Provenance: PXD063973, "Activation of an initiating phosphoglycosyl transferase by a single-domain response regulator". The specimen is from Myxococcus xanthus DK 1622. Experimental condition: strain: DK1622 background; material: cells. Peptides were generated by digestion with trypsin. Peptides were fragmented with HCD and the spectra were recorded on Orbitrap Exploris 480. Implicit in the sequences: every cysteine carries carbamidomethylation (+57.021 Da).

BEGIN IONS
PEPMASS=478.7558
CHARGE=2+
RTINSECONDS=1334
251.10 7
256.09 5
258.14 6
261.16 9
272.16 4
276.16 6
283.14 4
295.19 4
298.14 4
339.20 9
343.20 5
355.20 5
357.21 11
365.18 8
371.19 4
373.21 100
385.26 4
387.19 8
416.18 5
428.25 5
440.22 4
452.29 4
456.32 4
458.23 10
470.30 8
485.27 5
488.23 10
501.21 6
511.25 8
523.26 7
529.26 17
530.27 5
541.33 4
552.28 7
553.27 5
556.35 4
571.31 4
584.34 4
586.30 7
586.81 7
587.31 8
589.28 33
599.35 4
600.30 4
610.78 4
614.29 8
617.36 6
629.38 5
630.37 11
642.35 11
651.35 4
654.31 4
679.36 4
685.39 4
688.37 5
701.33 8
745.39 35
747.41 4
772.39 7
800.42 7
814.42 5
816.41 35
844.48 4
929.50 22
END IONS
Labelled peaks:
298.14  y(3)-NH3
343.20  a(4)
371.19  b(4)
428.25  y(4)
440.22  b(5)-H2O
458.23  b(5)
511.25  b(6)-H2O
529.26  b(6)
642.35  b(7)
814.42  y(8)
Sequence: AAIDSALAQP
Confidence: 0.90
Also possible: n/a
Mods: none
Explained intensity: 12%
Cleavages seen: 5 of 9
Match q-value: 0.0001
Protein's organism: Myxococcus xanthus
Order taken from the database: I3-D4, A8-P10